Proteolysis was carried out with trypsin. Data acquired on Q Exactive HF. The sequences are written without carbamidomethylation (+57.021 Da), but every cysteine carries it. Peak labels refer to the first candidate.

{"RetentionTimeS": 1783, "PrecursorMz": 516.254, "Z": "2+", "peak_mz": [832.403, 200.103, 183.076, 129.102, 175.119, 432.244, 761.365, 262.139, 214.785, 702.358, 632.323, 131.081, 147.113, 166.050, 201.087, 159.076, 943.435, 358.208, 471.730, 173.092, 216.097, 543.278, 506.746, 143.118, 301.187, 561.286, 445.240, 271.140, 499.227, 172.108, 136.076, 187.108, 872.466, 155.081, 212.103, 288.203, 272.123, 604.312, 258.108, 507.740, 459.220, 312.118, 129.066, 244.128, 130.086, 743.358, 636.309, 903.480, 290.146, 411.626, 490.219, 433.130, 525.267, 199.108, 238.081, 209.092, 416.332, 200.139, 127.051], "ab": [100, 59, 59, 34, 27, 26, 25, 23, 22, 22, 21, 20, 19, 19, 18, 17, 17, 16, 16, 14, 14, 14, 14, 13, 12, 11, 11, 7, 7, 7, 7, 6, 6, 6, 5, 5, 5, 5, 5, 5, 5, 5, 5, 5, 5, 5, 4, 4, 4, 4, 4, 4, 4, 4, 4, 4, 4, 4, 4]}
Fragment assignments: [(129.102, "y1-H2O"), (130.086, "y1-NH3"), (147.113, "y1"), (172.108, "a2"), (173.092, "internal AE-CO"), (183.076, "b2-NH3"), (200.103, "b2"), (201.087, "internal AE"), (244.128, "y2-H2O"), (258.108, "internal AEG"), (262.139, "y2"), (271.140, "b3"), (272.123, "internal AEA"), (432.244, "y4"), (471.730, "y9-H2O 2+"), (507.740, "prec-NH3 2+"), (543.278, "y5-H2O"), (561.286, "y5"), (632.323, "y6"), (743.358, "y7-H2O"), (761.365, "y7"), (832.403, "y8"), (943.435, "y9-NH3")]
Possible identities:
1) AQAEAEGLDK (99%)
PTMs: none
Theoretical neutral mass: 1030.4931 Da
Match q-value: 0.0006
Neutral mass: 1030.493 Da
Residues the ladder does not order: A1-Q2, G7-L8